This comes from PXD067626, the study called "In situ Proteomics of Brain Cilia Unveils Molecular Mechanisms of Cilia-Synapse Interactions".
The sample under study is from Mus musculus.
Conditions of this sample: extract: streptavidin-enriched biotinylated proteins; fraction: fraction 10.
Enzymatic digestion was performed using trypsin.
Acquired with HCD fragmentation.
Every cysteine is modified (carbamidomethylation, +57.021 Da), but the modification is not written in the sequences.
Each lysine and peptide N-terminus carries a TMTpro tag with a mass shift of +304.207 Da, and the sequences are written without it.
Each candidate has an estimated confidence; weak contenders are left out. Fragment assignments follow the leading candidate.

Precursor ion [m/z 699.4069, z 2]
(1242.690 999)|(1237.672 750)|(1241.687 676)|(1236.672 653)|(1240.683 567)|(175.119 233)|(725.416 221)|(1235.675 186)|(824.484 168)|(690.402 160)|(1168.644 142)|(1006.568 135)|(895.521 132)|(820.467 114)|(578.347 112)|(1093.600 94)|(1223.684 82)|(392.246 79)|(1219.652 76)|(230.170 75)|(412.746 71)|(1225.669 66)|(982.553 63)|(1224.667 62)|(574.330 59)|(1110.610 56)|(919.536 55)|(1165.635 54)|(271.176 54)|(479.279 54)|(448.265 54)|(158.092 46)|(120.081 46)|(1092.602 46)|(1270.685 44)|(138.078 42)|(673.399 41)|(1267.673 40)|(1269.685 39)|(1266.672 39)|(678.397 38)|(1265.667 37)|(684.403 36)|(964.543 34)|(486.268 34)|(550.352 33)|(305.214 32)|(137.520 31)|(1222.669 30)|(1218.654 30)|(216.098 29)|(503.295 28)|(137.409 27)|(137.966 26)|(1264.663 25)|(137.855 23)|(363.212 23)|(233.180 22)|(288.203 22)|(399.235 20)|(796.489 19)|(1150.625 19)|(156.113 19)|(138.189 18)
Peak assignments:
  175.12 y1 +R
  288.20 y2 +L
  503.30 y4 +SQ
  574.33 y5 +A
  673.40 y6 +V
  820.47 y7 +F
  919.54 y8 +V
  1006.57 y9 +S
  392.25 b1 +S
  479.28 b2 +S
  578.35 b3 +V
  725.42 b4 +F
  824.48 b5 +V
  895.52 b6 +A
  982.55 b7 +S
  1110.61 b8 +Q
  1223.68 b9 +L
  158.09 y1-NH3
  271.18 y2-NH3
  399.24 y3-NH3
  486.27 y4-NH3
  964.54 b7-H2O
  1092.60 b8-H2O
  550.35 a3
  796.49 a5
  690.40 prec-H2O^2+
  120.08 imm F
  305.21 whole tag
Best match: SSVFVASQLR
Match confidence: 0.99
Mods: only the fixed ones
Molecular formula: C56[13C]7H105N15[15N]2O18
Calculated mass: 1396.7999 Da
Matched intensity: 30%
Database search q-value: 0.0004
From protein: Propionyl-CoA carboxylase alpha chain, mitochondrial (Pcca, Q91ZA3)
Protein's organism: Mus musculus
Observed mass: 1396.799 Da
Residues whose order the peaks leave open: none